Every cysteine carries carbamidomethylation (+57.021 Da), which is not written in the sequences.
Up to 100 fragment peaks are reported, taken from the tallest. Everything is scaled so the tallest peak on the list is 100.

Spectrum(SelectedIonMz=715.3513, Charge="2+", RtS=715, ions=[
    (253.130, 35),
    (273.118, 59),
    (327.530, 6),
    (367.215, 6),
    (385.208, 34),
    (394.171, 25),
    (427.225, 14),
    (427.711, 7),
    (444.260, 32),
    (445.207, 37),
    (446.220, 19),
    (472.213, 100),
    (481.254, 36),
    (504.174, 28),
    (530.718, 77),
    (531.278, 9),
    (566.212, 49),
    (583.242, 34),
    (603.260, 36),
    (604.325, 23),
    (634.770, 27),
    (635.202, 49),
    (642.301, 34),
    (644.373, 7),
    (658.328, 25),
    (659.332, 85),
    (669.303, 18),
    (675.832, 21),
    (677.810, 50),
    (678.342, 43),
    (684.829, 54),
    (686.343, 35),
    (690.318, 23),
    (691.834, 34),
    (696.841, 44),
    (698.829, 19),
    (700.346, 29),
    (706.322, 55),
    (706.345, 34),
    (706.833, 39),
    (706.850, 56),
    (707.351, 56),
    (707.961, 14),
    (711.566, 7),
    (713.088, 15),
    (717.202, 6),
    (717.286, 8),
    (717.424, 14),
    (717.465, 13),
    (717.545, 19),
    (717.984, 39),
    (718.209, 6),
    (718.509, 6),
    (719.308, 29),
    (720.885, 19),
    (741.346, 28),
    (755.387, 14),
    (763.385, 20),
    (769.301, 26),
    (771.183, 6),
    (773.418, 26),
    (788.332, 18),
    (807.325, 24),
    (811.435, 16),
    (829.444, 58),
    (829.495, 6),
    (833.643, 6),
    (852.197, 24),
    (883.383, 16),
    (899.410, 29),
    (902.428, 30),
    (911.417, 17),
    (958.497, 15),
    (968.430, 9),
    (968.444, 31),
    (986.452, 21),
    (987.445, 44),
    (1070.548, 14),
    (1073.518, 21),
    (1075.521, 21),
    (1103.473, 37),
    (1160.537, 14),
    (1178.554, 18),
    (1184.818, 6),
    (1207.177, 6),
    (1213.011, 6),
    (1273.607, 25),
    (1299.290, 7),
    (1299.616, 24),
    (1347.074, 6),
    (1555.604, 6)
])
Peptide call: [Acetyl]-ARSDEGQLSPATR
Estimated confidence: probable
Lower-ranked matches: none close
Modifications: acetylation on the N-terminus
Formula: C57H96N20O23
Theoretical neutral mass: 1428.6957 Da
Error: -5.4 ppm
Matched intensity: 26%
Taxon: Homo sapiens
Residues the ladder does not order: A1-R2, G6-Q7, P10-R13
Assignments: 444.260 -> y4; 531.278 -> y5; 644.373 -> y6; 829.444 -> y8; 958.497 -> y9; 1073.518 -> y10; 1160.537 -> y11; 472.213 -> b4; 899.410 -> b8; 986.452 -> b9; 427.225 -> y4-NH3; 811.435 -> y8-H2O; 1299.616 -> y12-NH3; 253.130 -> b2-NH3; 583.242 -> b5-H2O; 769.301 -> b7-NH3; 968.444 -> b9-H2O; 706.345 -> parent-H2O(2+); 706.850 -> parent-NH3(2+); 707.351 -> parent-NH3(2+) isotope

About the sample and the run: The sample was sourced from Homo sapiens. Experimental condition: strain: HIEC-6; treatment: control IgG pull-down; extract: immunoprecipitation. The digesting enzyme was trypsin. Analysis was carried out on Bruker Daltonics timsTOF series.